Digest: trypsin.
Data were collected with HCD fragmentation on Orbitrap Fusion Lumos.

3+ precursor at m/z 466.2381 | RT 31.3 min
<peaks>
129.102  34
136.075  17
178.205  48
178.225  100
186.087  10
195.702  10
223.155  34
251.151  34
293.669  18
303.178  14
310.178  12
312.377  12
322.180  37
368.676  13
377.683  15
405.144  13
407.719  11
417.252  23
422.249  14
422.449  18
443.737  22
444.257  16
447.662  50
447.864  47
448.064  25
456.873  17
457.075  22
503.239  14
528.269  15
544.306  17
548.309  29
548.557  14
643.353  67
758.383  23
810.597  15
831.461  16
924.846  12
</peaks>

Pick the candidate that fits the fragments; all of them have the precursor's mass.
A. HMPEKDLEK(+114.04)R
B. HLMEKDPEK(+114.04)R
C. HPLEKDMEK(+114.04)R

Answer: B, HLMEKDPEK(+114.04)R. Number of matched b and y ions: 1 for A, 7 for B and 2 for C.

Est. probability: 0.99
Marked peaks: 417.25 (y2); 643.35 (y4); 322.18 (y4^2); 758.38 (y5); 443.74 (y6^2); 251.15 (b2); 377.68 (b6^2); 368.68 (b6-18^2); 223.16 (a2)